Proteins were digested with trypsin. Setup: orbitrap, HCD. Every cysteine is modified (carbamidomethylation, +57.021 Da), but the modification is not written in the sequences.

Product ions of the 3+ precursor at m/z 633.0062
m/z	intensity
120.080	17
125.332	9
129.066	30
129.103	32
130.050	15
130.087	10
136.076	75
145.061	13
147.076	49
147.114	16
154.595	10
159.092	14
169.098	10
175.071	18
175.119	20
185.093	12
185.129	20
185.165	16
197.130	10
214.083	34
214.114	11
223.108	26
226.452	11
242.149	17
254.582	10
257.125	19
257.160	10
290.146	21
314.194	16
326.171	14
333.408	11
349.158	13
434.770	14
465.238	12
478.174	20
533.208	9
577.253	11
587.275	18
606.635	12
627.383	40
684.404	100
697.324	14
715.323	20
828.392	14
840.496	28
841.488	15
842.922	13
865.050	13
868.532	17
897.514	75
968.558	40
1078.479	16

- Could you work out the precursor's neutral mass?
  (m/z − 1.00728) × 3 = 1895.997 Da.

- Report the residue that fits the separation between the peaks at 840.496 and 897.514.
  Here the gap is 57.018, a match for glycine (G) with its residue mass of 57.021.

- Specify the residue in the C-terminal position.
  Arginine, written R.

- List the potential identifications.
  1) QLTDEQLTAGGVGPELIR (99%)

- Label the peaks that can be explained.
  175.12 (y1); 242.15 (b2); 314.19 (y5++); 326.17 (b3-NH3); 587.28 (b5); 627.38 (y5); 684.40 (y6); 697.32 (b6-H2O); 715.32 (b6); 840.50 (y8); 897.51 (y9); 968.56 (y10)

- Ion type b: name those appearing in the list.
  b2, b5 and b6.

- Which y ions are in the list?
  y1, y5, y6, y8, y9 and y10.